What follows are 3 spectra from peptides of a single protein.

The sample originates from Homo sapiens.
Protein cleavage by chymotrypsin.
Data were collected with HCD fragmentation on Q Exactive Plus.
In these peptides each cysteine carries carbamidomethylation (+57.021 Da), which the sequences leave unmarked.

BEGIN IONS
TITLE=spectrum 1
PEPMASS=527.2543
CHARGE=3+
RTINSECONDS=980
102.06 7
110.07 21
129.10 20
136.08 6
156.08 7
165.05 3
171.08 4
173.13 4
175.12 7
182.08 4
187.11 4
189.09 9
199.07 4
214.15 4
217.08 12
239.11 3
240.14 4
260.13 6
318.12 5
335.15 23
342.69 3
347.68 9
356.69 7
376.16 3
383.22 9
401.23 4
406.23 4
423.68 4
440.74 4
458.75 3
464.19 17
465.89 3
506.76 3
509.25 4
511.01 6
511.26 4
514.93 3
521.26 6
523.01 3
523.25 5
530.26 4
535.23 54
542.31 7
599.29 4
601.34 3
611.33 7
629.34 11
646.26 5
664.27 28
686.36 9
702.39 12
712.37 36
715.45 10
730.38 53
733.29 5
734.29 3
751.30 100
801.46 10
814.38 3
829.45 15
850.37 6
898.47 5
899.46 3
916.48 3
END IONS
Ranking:
- LARGSGSTVSEAECR - 0.99
Ion assignments: 102.06 [E immonium], 171.08 [internal-ST-H2O], 175.12 [y1], 187.11 [internal-VS], 189.09 [internal-ST], 199.07 [internal-SE-H2O], 217.08 [internal-SE], 318.12 [y2-NH3], 335.15 [y2], 356.69 [b8-H2O^2], 376.16 [y6^2], 406.23 [b9-H2O^2], 458.75 [b10^2], 464.19 [y3], 535.23 [y4], 542.31 [b6], 611.33 [b7-H2O], 629.34 [b7], 646.26 [y5-H2O], 664.27 [y5], 702.39 [a8], 712.37 [b8-H2O], 730.38 [b8], 733.29 [y6-H2O], 751.30 [y6], 801.46 [a9], 829.45 [b9], 850.37 [y7], 898.47 [b10-H2O], 899.46 [b10-NH3], 916.48 [b10]

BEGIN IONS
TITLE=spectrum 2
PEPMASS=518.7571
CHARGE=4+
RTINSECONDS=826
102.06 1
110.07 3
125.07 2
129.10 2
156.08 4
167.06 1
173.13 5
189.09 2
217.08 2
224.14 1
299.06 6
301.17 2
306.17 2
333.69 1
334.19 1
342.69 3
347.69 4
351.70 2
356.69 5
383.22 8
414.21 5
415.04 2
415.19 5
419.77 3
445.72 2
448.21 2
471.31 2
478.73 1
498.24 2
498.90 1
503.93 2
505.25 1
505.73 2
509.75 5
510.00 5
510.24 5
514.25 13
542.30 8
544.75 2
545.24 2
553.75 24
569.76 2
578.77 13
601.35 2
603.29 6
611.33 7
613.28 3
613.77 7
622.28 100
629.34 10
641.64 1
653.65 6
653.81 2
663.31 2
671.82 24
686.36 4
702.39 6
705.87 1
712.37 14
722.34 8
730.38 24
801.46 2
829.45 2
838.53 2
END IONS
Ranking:
- LARGSGSTVSEAECRRAQH - 0.99
Ion assignments: 102.06 [E immonium], 110.07 [H immonium], 156.08 [y1], 189.09 [internal-ST], 217.08 [internal-SE], 306.17 [b7-H2O^2], 356.69 [b8-H2O^2], 414.21 [y6^2], 415.19 [y10^3], 448.21 [y11^3], 478.73 [y7^2], 505.73 [y8-NH3^2], 514.25 [y8^2], 542.30 [b6], 569.76 [y9-H2O^2], 578.77 [y9^2], 611.33 [b7-H2O], 613.28 [y10-H2O^2], 613.77 [y10-NH3^2], 622.28 [y10^2], 629.34 [b7], 653.65 [y18^3], 671.82 [y11^2], 702.39 [a8], 712.37 [b8-H2O], 722.34 [y12^2], 730.38 [b8], 801.46 [a9], 829.45 [b9]

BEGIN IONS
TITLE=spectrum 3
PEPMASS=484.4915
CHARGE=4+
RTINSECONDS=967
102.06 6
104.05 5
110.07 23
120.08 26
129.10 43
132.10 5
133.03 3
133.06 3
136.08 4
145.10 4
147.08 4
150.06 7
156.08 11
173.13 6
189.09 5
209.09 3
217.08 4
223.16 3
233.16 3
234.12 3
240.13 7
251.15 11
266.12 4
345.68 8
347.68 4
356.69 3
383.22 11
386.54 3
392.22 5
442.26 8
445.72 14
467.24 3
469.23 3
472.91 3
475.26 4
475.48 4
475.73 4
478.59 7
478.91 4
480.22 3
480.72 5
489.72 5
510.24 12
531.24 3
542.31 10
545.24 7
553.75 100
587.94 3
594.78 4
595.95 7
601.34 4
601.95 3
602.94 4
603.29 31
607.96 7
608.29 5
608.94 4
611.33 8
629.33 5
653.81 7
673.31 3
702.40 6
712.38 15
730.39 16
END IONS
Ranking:
- LARGSGSTVSEAECRRAQ - 0.99
Ion assignments: 102.06 [E immonium], 147.08 [y1], 189.09 [internal-ST], 217.08 [internal-SE], 345.68 [y5^2], 356.69 [b8-H2O^2], 445.72 [y7^2], 510.24 [y8^2], 542.31 [b6], 545.24 [y9-NH3^2], 553.75 [y9^2], 601.34 [a7], 603.29 [y10^2], 607.96 [y17^3], 611.33 [b7-H2O], 629.33 [b7], 653.81 [y11^2], 712.38 [b8-H2O], 730.39 [b8]

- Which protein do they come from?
  PHD finger protein 24 (PHF24, Q9UPV7).

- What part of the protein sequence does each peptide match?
  LARGSGSTVSEAECR (303-317), LARGSGSTVSEAECRRAQ (303-320), LARGSGSTVSEAECRRAQH (303-321).

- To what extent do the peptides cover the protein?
  5%, that is 19 of 400 residues.